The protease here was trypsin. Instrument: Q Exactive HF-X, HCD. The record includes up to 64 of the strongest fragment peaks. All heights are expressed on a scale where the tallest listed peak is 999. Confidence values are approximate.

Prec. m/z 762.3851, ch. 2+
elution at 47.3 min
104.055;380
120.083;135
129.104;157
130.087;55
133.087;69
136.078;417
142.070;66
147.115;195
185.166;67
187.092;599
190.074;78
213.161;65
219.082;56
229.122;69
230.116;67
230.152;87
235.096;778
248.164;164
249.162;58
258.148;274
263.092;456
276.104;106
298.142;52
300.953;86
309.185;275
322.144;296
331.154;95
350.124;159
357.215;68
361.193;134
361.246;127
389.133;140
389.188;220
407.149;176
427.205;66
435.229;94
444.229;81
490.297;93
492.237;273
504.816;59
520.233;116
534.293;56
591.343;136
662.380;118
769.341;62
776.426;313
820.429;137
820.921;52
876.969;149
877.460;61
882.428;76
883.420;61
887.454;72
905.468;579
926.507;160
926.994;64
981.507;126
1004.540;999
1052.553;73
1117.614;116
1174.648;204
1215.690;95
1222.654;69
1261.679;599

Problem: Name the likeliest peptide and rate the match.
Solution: MMSGIVENATEITK
ID confidence: 0.99

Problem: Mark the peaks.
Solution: 104.055 Imm-M, 129.104 y1-H2O, 130.087 y1-NH3, 147.115 y1, 185.166 IV-CO internal, 213.161 IV internal, 219.082 MS internal, 229.122 VE internal, 230.152 y2-H2O, 235.096 a2, 248.164 y2, 258.148 SGI internal, 263.092 b2, 276.104 MSG internal, 350.124 b3, 361.246 y3, 389.133 b4-H2O, 389.188 MSGI internal, 407.149 b4, 444.229 y8-H2O 2+, 490.297 y4, 492.237 a5, 520.233 b5, 591.343 y5, 662.380 y6, 776.426 y7, 887.454 y8-H2O, 905.468 y8, 1004.540 y9, 1174.648 y11, 1261.679 y12

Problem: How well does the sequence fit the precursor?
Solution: The calculated m/z is 762.3758, so the error is +12.2 ppm.

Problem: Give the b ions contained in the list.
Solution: b2, b3, b4 and b5.

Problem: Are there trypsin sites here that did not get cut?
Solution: None present.

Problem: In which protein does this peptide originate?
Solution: Peptide ABC transporter substrate-binding protein (MX635_07645, A0AAW8R9B1, Carnobacterium divergens), residues 146 to 159 (other genes whose proteins hold it: 1).